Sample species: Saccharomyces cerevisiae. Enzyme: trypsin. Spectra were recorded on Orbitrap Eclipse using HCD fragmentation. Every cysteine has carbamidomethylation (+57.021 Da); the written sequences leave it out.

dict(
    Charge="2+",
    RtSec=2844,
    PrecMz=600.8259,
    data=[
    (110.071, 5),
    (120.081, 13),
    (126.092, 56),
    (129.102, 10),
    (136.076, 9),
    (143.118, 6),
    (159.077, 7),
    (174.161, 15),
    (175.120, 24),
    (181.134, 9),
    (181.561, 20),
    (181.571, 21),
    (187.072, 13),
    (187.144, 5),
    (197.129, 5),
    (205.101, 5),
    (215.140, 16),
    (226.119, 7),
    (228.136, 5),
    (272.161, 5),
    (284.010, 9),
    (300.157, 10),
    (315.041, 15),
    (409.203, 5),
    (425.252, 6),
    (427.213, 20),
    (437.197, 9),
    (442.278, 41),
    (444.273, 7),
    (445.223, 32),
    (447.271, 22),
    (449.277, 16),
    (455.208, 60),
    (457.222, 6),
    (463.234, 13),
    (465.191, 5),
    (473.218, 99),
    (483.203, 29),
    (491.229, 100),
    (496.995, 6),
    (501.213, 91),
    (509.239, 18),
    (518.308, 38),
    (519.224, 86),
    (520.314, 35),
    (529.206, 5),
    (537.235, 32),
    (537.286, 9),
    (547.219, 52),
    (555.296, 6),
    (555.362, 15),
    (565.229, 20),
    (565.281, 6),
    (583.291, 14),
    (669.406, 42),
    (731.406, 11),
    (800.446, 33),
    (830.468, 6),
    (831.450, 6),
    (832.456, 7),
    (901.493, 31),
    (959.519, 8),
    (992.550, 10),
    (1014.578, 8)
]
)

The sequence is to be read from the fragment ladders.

Precursor m/z 600.8259, charge 2+, neutral mass 1199.637 Da.

y series read C-terminus first; origin at water plus a proton (19.018):
y1 175.120: +156.102 = R
y? 442.278: +267.158 = an unassigned stretch
y? 555.362: +113.084 = L/I
y? 669.406: +114.044 = N
y? 800.446: +131.040 = M
y? 901.493: +101.047 = T
y? 1014.578: +113.085 = L/I
Going from the last y ion to the whole peptide (MH+): 186.07 = a gap that could be W, or A + D, or E + G

b series | from N-terminus | start H+ (1.007):
b? 187.072: +186.065 = a gap that could be W, or A + D, or E + G
b? 300.157: +113.085 = L/I

Partial sequence: <gap 186.065>LTMNL<gap 267.158>R. Any L could be I.

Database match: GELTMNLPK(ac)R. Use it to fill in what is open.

- GE: calculated 186.064, observed 186.065
- PK(ac): calculated 267.158, observed 267.158
Peptide mass: 1199.633 Da (calculated).

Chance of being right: 0.99
Identified fragments: 126.092 -> imm. K(ac)-NH3; 669.406 -> y5; 442.278 -> y3; 800.446 -> y6; 901.493 -> y7; 175.120 -> y1; 555.362 -> y4; 187.072 -> b2; 300.157 -> b3; 1014.578 -> y8; 159.077 -> a2; 143.118 -> imm. K(ac); 425.252 -> y3-NH3; 272.161 -> a3